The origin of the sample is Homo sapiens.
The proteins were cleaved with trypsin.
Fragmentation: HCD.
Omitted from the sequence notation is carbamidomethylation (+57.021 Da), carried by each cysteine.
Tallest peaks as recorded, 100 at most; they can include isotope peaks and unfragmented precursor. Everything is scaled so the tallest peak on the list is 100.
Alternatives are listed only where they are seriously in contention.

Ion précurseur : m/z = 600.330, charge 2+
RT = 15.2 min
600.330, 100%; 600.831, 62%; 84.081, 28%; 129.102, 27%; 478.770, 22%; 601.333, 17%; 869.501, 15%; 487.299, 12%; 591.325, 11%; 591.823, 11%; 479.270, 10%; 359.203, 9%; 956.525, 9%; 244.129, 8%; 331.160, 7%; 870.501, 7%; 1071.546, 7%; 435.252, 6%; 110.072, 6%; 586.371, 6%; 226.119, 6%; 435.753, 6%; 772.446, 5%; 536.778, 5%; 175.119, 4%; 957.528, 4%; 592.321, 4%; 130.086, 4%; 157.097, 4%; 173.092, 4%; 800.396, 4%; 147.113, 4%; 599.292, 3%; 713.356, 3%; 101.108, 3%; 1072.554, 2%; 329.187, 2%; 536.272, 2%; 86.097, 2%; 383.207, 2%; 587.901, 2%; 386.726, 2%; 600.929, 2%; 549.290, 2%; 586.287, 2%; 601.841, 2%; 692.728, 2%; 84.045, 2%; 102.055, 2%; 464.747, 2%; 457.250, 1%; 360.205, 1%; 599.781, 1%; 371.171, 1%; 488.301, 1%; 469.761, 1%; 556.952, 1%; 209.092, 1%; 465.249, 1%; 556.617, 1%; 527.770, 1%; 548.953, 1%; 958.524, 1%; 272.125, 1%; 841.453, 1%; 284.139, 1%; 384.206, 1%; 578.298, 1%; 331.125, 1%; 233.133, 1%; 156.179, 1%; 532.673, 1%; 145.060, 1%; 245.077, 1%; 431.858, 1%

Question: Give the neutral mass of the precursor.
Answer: Subtract 1.00728 from the m/z and multiply the result by 2: 1198.645 Da.

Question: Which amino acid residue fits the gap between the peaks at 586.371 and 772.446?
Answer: Observed difference: 186.075. Matching residue: tryptophan (W). Residue mass: 186.079.

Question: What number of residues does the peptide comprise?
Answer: Length: 10 residues.

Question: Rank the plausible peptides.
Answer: KDSPWVKPSR - secure

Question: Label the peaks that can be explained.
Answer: [(175.119, "y1"), (359.203, "y3"), (487.299, "y4"), (586.371, "y5"), (772.446, "y6"), (386.726, "y6^2"), (869.501, "y7"), (435.252, "y7^2"), (956.525, "y8"), (478.770, "y8^2"), (1071.546, "y9"), (536.272, "y9^2"), (244.129, "b2"), (331.160, "b3"), (713.356, "b6"), (841.453, "b7"), (469.761, "b8^2"), (527.770, "y9-17^2"), (226.119, "b2-18"), (101.108, "a1"), (591.325, "precursor-18^2"), (600.330, "precursor^2"), (284.139, "PW internal"), (371.171, "SPW internal"), (383.207, "PWV internal"), (84.081, "imm K-17"), (360.205, "y3 iso1"), (384.206, "PWV internal iso1"), (435.753, "y7^2 iso1"), (479.270, "y8^2 iso1"), (488.301, "y4 iso1"), (591.823, "precursor-18^2 iso1"), (592.321, "precursor-18^2 iso2"), (600.831, "precursor^2 iso1"), (601.333, "precursor^2 iso2"), (870.501, "y7 iso1"), (957.528, "y8 iso1"), (958.524, "y8 iso2"), (1072.554, "y9 iso1")]